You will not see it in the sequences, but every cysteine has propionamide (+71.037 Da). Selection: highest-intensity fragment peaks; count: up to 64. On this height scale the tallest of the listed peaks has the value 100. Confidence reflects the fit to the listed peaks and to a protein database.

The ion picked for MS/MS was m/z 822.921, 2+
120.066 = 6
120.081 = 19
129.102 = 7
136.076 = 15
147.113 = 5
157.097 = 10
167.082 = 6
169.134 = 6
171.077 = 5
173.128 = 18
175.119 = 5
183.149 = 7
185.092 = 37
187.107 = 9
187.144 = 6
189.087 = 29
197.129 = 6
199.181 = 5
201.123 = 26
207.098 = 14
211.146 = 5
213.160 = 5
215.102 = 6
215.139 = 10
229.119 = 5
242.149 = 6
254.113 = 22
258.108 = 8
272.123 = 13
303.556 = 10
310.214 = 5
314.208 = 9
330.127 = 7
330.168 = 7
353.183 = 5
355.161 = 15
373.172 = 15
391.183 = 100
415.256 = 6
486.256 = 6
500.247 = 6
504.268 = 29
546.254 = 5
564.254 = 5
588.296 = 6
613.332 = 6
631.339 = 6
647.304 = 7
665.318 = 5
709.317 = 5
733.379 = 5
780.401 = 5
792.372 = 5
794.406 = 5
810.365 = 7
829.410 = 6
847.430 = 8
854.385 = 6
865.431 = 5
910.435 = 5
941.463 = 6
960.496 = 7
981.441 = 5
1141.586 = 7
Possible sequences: {"SLITSFSELYLPSST": "99%"}
Molecular formula: C75H117N15O26 | Calculated mass: 1643.8294 Da | Share of listed intensity explained: 67% | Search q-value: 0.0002 | Species: Bos taurus | Neutral mass: 1643.827 Da | Order not shown by the fragments: S1-L2, S5-E8, L9-Y10, P12-S13
Assigned peaks: y1 at 120.066, F immonium at 120.081, Y immonium at 136.076, internal PS-CO at 157.097, internal PS-H2O at 167.082, a2 at 173.128, internal LP-CO at 183.149, internal PS at 185.092, internal IT-CO at 187.144, y2-H2O at 189.087, internal IT-H2O at 197.129, b2 at 201.123, y2 at 207.098, internal LP at 211.146, internal IT at 215.139, internal PSS-H2O at 254.113, internal PSS at 272.123, b3 at 314.208, internal SEL at 330.168, y4-H2O at 373.172, y4 at 391.183, b4 at 415.256, y5-H2O at 486.256, y5 at 504.268, b6-H2O at 631.339, b8 at 865.431, b9-H2O at 960.496, b10 at 1141.586

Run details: In terms of species, the sample is from Bos taurus. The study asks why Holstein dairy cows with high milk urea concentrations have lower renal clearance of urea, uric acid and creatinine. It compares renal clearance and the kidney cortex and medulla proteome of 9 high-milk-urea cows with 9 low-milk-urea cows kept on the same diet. Recorded for this sample: strain: German Holstein; material: kidney cortex and medulla; medium: total mixed ration, 15% crude protein. Proteolysis was carried out with trypsin. The instrument was Q Exactive HF.